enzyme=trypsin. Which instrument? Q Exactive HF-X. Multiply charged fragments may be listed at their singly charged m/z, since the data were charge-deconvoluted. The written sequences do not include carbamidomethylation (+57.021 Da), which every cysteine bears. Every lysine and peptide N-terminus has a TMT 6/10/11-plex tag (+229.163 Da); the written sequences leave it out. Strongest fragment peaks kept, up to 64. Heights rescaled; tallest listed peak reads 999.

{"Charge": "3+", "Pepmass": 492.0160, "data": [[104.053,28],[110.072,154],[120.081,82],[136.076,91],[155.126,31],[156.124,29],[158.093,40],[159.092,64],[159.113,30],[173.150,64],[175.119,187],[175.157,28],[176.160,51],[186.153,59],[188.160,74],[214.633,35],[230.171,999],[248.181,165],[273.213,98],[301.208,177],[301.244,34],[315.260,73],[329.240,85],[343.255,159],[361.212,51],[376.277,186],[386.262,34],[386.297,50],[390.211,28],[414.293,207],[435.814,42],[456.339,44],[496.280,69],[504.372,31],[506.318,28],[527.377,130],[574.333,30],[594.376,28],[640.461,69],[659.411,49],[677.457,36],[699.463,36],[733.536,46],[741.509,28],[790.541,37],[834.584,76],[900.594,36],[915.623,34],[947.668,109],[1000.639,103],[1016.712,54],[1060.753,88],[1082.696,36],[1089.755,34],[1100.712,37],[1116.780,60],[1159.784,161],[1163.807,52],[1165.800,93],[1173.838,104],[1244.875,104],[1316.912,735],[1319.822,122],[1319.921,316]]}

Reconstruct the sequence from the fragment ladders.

The precursor's neutral mass is 1473.026 Da, given m/z 492.0160 and charge 3+.

Here is the y series, read from the C-terminus and starting from water plus a proton (19.018):
y1 376.277: +357.259 = K(+229.16)
y2 733.536: +357.259 = K(+229.16)
y3 834.584: +101.048 = T
y4 947.668: +113.084 = L/I
y5 1060.753: +113.085 = L/I
y6 1173.838: +113.085 = L/I
Delta (MH+ - last y): 300.20 = A with the terminal +229.16

The b ladder begins at 1.007 (a proton) and is read from the N-terminus:
b1 301.208: +300.201 = A with the terminal +229.16
b2 414.293: +113.085 = L/I
b3 527.377: +113.084 = L/I
b4 640.461: +113.084 = L/I
b5 741.509: +101.048 = T
From the end of the b ladder to the whole peptide (MH+, less water): 714.51 = possibly K(+229.16) + K(+229.16)

The matching peptide is ALLLTKK; 1473.026 Da is its calculated mass. Telling L from I takes more than these masses.

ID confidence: confident
Peak annotations:
ion	m/z
whole tag	230.17
a(1)+	273.21
b(1)+	301.21
y(1)+	376.28
a(2)+	386.30
b(2)+	414.29
b(3)+	527.38
b(4)+	640.46
y(2)+	733.54
b(5)+	741.51
y(3)+	834.58
y(4)+	947.67
y(5)+	1060.75
y(6)+	1173.84